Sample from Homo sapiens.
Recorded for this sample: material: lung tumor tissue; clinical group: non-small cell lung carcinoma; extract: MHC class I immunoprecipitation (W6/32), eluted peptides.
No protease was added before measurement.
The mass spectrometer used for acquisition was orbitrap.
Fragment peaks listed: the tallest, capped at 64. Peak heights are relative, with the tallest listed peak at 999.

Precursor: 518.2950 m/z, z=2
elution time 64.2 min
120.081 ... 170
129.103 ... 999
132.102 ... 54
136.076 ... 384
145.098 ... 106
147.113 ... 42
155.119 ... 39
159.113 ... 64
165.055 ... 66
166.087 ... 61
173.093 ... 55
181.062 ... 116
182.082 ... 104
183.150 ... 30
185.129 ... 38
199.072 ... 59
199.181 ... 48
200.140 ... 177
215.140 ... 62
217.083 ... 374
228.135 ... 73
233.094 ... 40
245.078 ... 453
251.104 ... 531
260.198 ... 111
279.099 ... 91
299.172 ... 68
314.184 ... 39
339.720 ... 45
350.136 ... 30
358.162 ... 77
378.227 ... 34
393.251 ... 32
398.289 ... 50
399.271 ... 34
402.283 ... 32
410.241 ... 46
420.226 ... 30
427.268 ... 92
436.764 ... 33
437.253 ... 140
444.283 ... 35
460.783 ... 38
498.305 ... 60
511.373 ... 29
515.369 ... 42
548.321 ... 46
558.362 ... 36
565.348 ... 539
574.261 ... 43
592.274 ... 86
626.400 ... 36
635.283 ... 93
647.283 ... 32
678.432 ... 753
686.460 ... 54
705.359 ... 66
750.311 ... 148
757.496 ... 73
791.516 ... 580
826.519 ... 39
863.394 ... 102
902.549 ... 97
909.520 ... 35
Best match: DYAKNLAKL
Confidence: near certain
Could also be: none in contention
PTMs: none
Precursor mass error: -0.6 ppm
Share of listed intensity explained: 20%
Taxon: Homo sapiens
Stretches of unproven order: none
Explained peaks:
132.102,y1
136.076,imm Y
251.104,a2
260.198,y2
279.099,b2
350.136,b3
460.783,y8 2+
558.362,y5
574.261,b5-H2O
592.274,b5
686.460,y6
705.359,b6
757.496,y7
Likely co-fragmented peptide: DELLKRVY [z=2] - y1 182.082, b2 245.078, b3 358.162, y3 437.253, y4 565.348, y5 678.432, y6 791.516